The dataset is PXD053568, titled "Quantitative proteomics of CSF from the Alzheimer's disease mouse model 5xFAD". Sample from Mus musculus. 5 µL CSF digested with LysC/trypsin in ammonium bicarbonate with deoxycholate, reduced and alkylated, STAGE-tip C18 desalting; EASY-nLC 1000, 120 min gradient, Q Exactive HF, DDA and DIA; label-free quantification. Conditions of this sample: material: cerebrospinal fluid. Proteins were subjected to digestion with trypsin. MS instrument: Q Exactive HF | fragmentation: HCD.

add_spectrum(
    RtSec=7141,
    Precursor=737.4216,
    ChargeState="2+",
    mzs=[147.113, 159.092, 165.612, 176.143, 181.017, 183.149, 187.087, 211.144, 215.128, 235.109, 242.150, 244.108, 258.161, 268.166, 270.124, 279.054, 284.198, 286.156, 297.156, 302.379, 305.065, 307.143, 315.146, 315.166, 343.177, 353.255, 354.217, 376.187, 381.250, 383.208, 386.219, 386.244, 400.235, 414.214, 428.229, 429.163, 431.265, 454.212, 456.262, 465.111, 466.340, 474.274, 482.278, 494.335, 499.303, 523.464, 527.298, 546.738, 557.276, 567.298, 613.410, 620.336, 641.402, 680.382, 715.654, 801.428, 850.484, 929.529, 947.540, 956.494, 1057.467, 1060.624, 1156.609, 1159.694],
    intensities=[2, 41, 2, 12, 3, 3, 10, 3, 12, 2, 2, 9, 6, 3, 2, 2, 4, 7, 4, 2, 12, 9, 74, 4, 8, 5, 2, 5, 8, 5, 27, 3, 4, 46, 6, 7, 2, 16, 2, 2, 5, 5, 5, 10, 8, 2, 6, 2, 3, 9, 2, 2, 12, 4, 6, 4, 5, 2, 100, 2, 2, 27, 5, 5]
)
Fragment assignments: y1 +K = 147.113; y2 +C(+57.02) = 307.143; y3 +F = 454.212; y4 +L = 567.298; y5 +L = 680.382; y7 +IG = 850.484; y8 +P = 947.540; y8^2 = 474.274; y9 +I = 1060.624; y10 +V = 1159.694; b3 +AGW = 315.146; b4 +V = 414.214; b5 +I = 527.298; a4 = 386.219; a5 = 499.303; int IP-28 = 183.149; int IP = 211.144; int GW = 244.108; int WV-28 = 258.161; int PIG = 268.166; int IGL = 284.198; int WV = 286.156; int GWV = 343.177; int IPIG = 381.250; int GLLF = 431.265; int GWVI = 456.262; int PIGLL = 494.335; int PIGLLF = 641.402; imm. W = 159.092
First choice: AGWVIPIGLLFC(+57.02)K, probability 99%
Formula: C72H112N16O15S; Monoisotopic mass: 1472.8214 Da; Precursor error: +4.9 ppm; Share of listed intensity explained: 75%; Backbone bonds with an ion: 9 of 12; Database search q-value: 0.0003; Stretches of unproven order: A1-W3, I7-G8